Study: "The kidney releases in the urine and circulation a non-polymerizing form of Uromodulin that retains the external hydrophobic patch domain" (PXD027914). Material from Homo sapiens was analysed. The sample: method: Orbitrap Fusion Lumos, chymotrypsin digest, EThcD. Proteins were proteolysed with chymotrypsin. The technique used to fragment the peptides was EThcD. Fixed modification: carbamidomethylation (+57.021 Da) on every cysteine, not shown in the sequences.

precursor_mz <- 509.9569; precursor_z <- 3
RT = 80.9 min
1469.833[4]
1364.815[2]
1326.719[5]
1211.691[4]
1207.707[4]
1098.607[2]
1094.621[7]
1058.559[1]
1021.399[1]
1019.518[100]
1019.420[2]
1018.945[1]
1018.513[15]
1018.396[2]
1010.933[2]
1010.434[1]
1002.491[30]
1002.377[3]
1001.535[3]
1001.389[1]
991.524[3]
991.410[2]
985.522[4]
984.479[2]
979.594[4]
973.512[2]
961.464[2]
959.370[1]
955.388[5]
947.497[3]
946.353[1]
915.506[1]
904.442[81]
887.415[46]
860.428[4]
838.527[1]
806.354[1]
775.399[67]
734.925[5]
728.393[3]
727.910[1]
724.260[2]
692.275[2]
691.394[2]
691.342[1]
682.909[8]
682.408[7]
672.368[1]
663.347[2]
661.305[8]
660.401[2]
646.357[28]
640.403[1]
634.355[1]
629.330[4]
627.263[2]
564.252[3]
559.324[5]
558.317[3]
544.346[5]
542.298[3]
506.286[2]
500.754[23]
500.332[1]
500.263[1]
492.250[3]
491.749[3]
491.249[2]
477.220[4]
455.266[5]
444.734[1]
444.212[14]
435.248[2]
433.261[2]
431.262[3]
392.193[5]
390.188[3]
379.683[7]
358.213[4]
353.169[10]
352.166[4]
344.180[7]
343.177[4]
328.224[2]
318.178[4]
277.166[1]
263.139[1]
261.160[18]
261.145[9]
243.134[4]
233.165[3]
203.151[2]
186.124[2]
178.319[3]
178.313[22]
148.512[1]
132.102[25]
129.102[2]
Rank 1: GKDLLLPQPDLRY
Est. probability: 0.99
Chemical formula: C70H114N18O20; Theoretical neutral mass: 1526.8457 Da; Mass error: +2.1 ppm; Cleavages seen: 11 of 12; Source protein: Leucine-rich alpha-2-glycoprotein (LRG1, P02750); Residues: 228-240; Order not fixed by the main ion series: P7-Q8
Peak labels: {"b2": 186.124, "c2": 203.151, "c3": 318.178, "c4": 431.262, "b8^2": 433.261, "z3": 435.248, "y7^2": 444.734, "c5": 544.346, "b6": 640.403, "y5": 663.347, "c12^2": 682.408, "c12^2+i": 682.909, "z12^2": 727.910, "c9": 979.594, "z8": 985.522, "y8": 1001.535, "c10": 1094.621, "z9": 1098.607, "c11": 1207.707, "z10": 1211.691, "z11": 1326.719}